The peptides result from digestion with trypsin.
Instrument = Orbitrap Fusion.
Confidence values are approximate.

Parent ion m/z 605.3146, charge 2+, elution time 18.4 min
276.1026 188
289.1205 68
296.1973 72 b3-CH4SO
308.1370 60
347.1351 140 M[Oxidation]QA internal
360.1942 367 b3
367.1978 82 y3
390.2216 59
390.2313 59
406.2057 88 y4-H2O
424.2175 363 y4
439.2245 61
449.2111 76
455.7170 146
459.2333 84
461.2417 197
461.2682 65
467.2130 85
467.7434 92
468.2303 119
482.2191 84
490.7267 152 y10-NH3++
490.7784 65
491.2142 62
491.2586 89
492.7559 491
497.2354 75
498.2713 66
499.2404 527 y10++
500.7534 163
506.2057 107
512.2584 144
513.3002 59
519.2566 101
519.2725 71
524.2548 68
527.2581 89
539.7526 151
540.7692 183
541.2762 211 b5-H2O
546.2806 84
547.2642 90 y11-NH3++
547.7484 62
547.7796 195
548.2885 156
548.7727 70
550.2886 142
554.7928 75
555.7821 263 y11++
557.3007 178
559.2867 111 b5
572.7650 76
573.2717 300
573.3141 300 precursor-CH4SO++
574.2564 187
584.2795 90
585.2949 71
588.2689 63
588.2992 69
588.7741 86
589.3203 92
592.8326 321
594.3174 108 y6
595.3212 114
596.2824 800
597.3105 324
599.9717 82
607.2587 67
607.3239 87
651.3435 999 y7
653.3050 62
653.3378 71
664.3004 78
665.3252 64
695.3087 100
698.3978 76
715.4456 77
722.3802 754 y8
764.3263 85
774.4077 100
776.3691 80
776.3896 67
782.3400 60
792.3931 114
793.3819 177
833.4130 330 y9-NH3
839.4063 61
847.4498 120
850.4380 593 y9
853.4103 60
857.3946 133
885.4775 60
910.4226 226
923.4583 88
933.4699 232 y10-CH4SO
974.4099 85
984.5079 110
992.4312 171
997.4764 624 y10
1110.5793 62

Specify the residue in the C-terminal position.
Lysine, K.

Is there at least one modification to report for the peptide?
Modified: yes (oxidation on M3).

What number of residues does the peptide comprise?
The peptide has 12 residues.

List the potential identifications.
VIM[Oxidation]QAGGIGYGK (prob. 99%)

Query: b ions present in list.
b3 and b5.

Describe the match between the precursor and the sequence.
Compared with the calculated m/z (605.3184), the error amounts to -6.4 ppm.

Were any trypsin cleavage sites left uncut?
No site was missed.